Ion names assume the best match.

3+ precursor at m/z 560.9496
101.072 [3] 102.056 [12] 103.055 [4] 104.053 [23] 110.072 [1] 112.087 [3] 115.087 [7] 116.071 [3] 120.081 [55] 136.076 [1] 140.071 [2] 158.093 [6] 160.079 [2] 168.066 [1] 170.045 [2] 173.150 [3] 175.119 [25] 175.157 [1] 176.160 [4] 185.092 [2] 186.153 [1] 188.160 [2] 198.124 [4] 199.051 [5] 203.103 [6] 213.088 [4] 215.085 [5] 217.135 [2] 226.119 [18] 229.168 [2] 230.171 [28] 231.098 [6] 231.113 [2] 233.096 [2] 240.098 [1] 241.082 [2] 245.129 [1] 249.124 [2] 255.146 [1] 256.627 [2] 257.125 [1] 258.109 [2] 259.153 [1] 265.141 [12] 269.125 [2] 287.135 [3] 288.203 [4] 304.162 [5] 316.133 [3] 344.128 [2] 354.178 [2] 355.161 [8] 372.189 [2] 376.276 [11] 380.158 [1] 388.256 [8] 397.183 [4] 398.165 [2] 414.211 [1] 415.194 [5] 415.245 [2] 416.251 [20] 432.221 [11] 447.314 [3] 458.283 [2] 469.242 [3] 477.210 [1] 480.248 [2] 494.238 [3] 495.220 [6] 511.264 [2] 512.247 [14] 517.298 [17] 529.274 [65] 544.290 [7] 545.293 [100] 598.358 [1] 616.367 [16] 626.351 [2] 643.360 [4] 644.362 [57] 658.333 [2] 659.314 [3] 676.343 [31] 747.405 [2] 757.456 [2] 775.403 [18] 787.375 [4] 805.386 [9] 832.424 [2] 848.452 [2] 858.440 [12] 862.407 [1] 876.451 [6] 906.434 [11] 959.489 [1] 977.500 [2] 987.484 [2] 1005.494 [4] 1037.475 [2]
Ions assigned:
- y1 +R, 175.119
- y2 +E, 304.162
- y3 +Q, 432.221
- y4 +P, 529.274
- y4 2+, 265.141
- y5 +F, 676.343
- y6 +E, 805.386
- y7 +T, 906.434
- y8 +M, 1037.475
- b1 +(tmt)-W, 416.251
- b2 +E, 545.293
- b3 +V, 644.362
- b4 +M, 775.403
- b5 +T, 876.451
- b6 +E, 1005.494
- y1-NH3, 158.093
- y2-NH3, 287.135
- y3-H2O, 414.211
- y3-NH3, 415.194
- y4-H2O, 511.264
- y4-NH3, 512.247
- y4-NH3 2+, 256.627
- y5-H2O, 658.333
- y5-NH3, 659.314
- y6-H2O, 787.375
- b3-H2O, 626.351
- b5-H2O, 858.440
- b6-H2O, 987.484
- a1, 388.256
- a2, 517.298
- a3, 616.367
- a4, 747.405
- a5, 848.452
- a6, 977.500
- internal-PQ-CO, 198.124
- internal-TE-CO, 203.103
- internal-TE-H2O, 213.088
- internal-MT-H2O, 215.085
- internal-FP-CO, 217.135
- internal-PQ, 226.119
- internal-TE, 231.098
- internal-MT, 233.096
- internal-QE-H2O, 240.098
- internal-FP, 245.129
- internal-QE, 258.109
- internal-PQE, 355.161
- immonium Q, 101.072
- immonium E, 102.056
- immonium M, 104.053
- immonium R-NH3, 112.087
- immonium F, 120.081
- whole tag, 230.171
Ranking: {"(tmt)-WEVMTEFPQER": "99%"}
Modifications: a TMT 6/10/11-plex tag on the N-terminus
Calculated monoisotopic mass: 1679.8180 Da
Share of listed intensity explained: 84%
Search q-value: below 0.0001
Order not shown by the fragments: none

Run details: Sample species: Mus musculus. Recorded for this sample: material: skeletal muscle. The proteins were cleaved with trypsin. Analysis was carried out on Q Exactive HF.